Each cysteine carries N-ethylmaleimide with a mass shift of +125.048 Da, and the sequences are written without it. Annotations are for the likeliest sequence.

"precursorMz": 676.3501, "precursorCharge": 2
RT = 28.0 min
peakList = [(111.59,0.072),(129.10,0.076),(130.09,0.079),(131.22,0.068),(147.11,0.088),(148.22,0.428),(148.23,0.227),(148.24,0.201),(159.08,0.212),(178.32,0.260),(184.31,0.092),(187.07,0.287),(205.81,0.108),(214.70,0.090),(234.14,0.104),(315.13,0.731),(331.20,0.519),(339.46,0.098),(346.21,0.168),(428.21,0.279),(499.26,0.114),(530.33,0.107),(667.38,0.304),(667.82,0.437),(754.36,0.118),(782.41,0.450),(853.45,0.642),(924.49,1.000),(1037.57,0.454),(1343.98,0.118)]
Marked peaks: 924.49 (y9+), 315.13 (b3+), 853.45 (y8+), 1037.57 (y10+), 782.41 (y7+), 667.38 (y6+), 187.07 (b2+), 428.21 (b4+), 159.08 (a2+), 346.21 (y3+), 499.26 (b5+), 530.33 (y5+), 147.11 (y1+), 130.09 (y1-NH3+), 129.10 (y1-H2O+)
Rank 1: DAQIAADHALAQK
Certainty: firm, 99%
Close rivals: -
Chemical formula: C57H94N18O20
Calculated mass: 1350.6892 Da
Precursor mass error: -2.6 ppm
Explained intensity: 63%

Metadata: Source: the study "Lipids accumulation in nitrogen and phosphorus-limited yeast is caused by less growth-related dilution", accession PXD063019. Species in the dataset: Yarrowia lipolytica and Rhodotorula toruloides. Conditions of this sample: strain: IFO0880; material: cells; method: label-free data-dependent acquisition, Orbitrap Fusion Lumos. Digested with trypsin. Precursors were fragmented using HCD.